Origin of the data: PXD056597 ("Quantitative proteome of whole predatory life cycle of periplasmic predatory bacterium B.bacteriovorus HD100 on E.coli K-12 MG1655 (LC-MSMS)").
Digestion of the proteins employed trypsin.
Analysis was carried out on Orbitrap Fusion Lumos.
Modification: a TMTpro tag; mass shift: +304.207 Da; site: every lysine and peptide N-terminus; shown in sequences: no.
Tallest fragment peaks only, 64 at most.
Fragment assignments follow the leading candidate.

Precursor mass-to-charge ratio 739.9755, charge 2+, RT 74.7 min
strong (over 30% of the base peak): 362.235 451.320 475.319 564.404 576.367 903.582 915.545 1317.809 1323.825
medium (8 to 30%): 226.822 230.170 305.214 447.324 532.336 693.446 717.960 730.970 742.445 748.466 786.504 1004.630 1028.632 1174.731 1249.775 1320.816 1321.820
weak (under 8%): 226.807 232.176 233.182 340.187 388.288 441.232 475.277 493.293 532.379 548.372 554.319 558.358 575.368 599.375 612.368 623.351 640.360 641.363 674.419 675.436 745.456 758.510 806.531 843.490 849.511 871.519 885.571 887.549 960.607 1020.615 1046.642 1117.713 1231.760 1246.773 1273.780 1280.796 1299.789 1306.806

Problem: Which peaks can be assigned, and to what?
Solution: tag ion = 305.21, PLE internal = 340.19, b1 = 362.24, TPLE internal = 441.23, a2 = 447.32, y1 = 451.32, b2 = 475.32, a3 = 548.37, b3-H2O = 558.36, y2 = 564.40, b3 = 576.37, y3-H2O = 675.44, y3 = 693.45, prec-H2O++ = 730.97, a5 = 758.51, b5 = 786.50, y4 = 806.53, y5-H2O = 885.57, a6 = 887.55, y5 = 903.58, b6 = 915.55, y6 = 1004.63, b7 = 1028.63, y7 = 1117.71

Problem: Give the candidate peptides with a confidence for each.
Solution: GITPLELK (prob. 99%)

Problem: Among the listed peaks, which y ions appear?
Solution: y1, y2, y3, y4, y5, y6 and y7.

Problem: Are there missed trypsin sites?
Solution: Zero.

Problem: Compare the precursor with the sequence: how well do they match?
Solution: We calculate m/z 739.9755, so the error is 0.0 ppm.